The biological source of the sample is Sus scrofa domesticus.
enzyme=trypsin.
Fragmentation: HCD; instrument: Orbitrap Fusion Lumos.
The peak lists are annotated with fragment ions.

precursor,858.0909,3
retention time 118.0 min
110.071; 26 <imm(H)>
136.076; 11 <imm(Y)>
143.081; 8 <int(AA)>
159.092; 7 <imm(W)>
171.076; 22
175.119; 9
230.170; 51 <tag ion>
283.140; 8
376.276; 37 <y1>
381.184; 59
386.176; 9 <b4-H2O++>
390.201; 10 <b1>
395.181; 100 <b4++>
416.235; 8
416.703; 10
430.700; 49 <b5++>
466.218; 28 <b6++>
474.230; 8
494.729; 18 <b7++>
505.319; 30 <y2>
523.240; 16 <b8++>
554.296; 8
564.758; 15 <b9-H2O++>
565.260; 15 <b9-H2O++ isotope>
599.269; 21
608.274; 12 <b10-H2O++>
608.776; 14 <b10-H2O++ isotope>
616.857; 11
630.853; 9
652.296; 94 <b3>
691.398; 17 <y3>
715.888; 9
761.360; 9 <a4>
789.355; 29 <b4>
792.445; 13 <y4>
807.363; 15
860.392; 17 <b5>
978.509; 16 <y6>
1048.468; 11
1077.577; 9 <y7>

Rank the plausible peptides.
[TMT6plex]-C[Carbamidomethyl]FDHAAGGTSYVVGETWEK[TMT6plex] 0.99

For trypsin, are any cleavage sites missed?
Zero missed sites.

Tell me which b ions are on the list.
b1, b3, b4, b5, b6, b7 and b8.

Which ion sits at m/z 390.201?
The peak at m/z 390.201 belongs to b1, i.e. the first residue (C), charge 1+.

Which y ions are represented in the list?
y1, y2, y3, y4, y6 and y7.